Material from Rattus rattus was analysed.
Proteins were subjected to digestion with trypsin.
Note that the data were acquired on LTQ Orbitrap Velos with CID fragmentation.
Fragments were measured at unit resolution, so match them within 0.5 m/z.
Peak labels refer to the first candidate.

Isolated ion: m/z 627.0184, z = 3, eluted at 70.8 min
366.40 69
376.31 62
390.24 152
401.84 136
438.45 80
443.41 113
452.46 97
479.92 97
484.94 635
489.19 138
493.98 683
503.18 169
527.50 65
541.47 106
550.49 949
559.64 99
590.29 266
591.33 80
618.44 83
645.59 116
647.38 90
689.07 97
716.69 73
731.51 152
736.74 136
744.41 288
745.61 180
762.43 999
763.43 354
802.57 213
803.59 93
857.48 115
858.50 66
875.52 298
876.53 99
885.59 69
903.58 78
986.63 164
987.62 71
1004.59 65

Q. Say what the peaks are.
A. y3 +TNR at 390.24, y5 +SL at 590.29, y6 +G at 647.38, y7 +D at 762.43, y8 +L at 875.52, y8++ at 438.45, b1 +(+304.21)-A at 376.31, b3 +IE at 618.44, b4 +L at 731.51, b4++ at 366.40, b5 +A at 802.57, b6 +T at 903.58, b6++ at 452.46, b7 +T at 1004.59, b8++ +L at 559.64, b10++ +DG at 645.59, b11++ +S at 689.07, y8-H2O at 857.48, y9-H2O++ at 479.92, b6-H2O at 885.59, b7-H2O at 986.63, b7-H2O++ at 493.98, b8-H2O++ at 550.49, y4 or b7++ at 503.18, y5 M+1 at 591.33, y7 M+1 at 763.43, b5 M+1 at 803.59, y8 M+1 at 876.53, b7-H2O M+1 at 987.62

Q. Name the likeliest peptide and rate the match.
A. (+304.21)-AIELATTLDGSLTNR - 99%

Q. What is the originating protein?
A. N(alpha)-acetyltransferase 15, NatA auxiliary subunit (Naa15, D3ZD89, Rattus norvegicus), residues 782 to 796 (shared; other genes: 1).

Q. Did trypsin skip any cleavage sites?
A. Missed cleavages: none.

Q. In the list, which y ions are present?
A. y3, y5, y6, y7 and y8.

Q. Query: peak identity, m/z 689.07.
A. m/z 689.07 is labelled b11++, which refers to the first 11 residues (AIELATTLDGS), charge 2+.